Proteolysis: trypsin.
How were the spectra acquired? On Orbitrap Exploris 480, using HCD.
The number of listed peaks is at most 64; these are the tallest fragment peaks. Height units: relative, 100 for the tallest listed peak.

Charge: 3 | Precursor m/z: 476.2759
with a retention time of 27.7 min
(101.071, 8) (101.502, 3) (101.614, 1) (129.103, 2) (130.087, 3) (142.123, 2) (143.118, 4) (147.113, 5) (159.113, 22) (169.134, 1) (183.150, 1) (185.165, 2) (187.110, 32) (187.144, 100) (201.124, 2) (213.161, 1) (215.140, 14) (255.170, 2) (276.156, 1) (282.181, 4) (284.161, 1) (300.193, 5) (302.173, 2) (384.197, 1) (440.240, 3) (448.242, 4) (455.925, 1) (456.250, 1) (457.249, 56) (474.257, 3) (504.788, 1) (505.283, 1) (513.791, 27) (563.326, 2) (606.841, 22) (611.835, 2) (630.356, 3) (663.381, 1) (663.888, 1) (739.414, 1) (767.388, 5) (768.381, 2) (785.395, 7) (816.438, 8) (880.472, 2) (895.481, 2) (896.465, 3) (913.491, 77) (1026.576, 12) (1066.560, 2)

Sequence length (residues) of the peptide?
12 residues long.

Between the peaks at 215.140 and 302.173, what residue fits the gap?
The spacing of 87.033 matches serine (S), whose residue mass is 87.032.

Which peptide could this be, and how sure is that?
TLSVLPWRPTEK (99%)

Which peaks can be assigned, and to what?
a2: 187.14
y7: 913.49
y7²⁺: 457.25
int SV: 187.11
y8²⁺: 513.79
y10²⁺: 606.84
int SV-CO: 159.11
b2: 215.14
y8: 1026.58
y6: 816.44
int LSV: 300.19
int PWRPTE: 767.39
y1: 147.11
y7-H2O²⁺: 448.24
int LSV-H2O: 282.18
int PWR: 440.24
y4: 474.26
y5: 630.36
y1-NH3: 130.09
y7-NH3: 896.47
y7-H2O: 895.48
int VL-CO: 185.17
y1-H2O: 129.10
int LS: 201.12
y9²⁺: 563.33
b3: 302.17
int VL: 213.16
b3-H2O: 284.16
y11²⁺ 13C: 663.89
y8-H2O²⁺: 504.79
y11²⁺: 663.38
y4-H2O: 456.25
y8-NH3²⁺: 505.28
y2: 276.16

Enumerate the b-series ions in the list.
b2 and b3.

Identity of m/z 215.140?
The peak at m/z 215.140 is assigned to b2, which represents the first 2 residues (TL), charge 1+.

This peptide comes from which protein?
Glutamine synthetase (glnA, O59648, Methanococcus maripaludis), residues 81 to 92.

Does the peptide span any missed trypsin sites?
No site was missed.